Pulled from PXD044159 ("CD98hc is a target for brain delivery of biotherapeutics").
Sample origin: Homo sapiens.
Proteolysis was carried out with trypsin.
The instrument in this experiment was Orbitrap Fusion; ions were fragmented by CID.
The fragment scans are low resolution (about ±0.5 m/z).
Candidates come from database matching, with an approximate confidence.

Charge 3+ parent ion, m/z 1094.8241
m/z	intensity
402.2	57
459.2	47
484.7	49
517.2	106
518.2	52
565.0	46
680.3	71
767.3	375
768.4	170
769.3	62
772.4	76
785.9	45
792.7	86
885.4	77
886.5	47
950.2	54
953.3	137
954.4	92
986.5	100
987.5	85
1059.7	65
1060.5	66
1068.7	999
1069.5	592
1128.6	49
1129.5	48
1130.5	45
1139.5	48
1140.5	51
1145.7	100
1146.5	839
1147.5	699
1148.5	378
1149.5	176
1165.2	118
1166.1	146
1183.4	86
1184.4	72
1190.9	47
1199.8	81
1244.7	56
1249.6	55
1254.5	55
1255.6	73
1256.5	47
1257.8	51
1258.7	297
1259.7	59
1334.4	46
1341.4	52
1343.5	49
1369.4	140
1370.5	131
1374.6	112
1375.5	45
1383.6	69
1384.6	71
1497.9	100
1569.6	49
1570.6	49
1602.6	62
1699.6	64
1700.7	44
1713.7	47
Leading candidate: [+229.1629]-AASPSELTC[+57.0215]PPGWEWEDDAWSYDINR as its M+1 isotope
Confidence in the match: very low
Close rivals: none
Neutral mass: 3281.450 Da (M+1 peak)
Peak annotations: y3 = 402.2, b3 = 459.2, y4 = 517.2, y5 = 680.3, y6 = 767.3, y6 iso1 = 768.4, b6 = 772.4, b13^2 = 792.7, b7 = 885.4, b7 iso1 = 886.5, y7 = 953.3, y7 iso1 = 954.4, b8 = 986.5, y17^2 = 1068.7, b9-H2O = 1128.6, y9 = 1139.5, b9 = 1146.5, b9 iso1 = 1147.5, b19^2 = 1165.2, y10 = 1254.5, y20^2 = 1255.6, y11 = 1383.6, y11 iso1 = 1384.6, y12 = 1569.6, y12 iso1 = 1570.6